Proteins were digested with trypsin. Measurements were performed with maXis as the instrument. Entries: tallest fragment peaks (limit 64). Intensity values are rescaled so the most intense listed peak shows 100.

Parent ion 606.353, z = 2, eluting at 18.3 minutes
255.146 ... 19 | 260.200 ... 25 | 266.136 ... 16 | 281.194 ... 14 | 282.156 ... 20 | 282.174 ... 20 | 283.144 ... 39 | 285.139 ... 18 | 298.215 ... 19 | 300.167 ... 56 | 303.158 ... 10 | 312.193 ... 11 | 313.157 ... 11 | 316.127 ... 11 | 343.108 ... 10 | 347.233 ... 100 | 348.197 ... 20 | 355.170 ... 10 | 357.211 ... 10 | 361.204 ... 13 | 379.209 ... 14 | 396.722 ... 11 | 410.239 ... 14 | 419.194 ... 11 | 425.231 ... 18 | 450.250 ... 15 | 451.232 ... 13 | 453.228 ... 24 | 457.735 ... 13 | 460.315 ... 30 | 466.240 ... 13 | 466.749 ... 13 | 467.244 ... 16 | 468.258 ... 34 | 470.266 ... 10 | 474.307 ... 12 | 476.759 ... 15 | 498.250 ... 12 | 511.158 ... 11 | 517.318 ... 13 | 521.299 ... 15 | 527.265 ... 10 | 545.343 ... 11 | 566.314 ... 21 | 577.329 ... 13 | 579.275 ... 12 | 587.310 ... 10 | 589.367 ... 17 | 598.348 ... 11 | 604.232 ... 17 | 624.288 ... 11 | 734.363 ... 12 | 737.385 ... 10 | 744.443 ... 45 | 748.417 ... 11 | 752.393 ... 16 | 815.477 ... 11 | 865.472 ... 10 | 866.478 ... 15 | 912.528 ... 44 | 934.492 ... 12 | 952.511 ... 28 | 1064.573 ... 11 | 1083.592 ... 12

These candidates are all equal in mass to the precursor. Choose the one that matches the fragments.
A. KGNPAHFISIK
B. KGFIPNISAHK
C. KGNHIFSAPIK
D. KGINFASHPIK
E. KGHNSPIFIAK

A
Per candidate, the matched b and y ions number 14 for A, 1 for B, 6 for C, 4 for D and 1 for E.

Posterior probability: 99%
Fragment annotation: 260.200 y2; 347.233 y3; 460.315 y4; 744.443 y6; 815.477 y7; 912.528 y8; 1083.592 y10; 300.167 b3; 468.258 b5; 303.158 b6(2+); 752.393 b7; 865.472 b8; 952.511 b9; 476.759 b9(2+); 589.367 y5-H2O; 282.156 b3-H2O; 283.144 b3-NH3; 379.209 b4-H2O; 450.250 b5-H2O; 451.232 b5-NH3; 587.310 b6-H2O; 734.363 b7-H2O; 934.492 b9-H2O; 453.228 int PAHF; 566.314 int PAHFI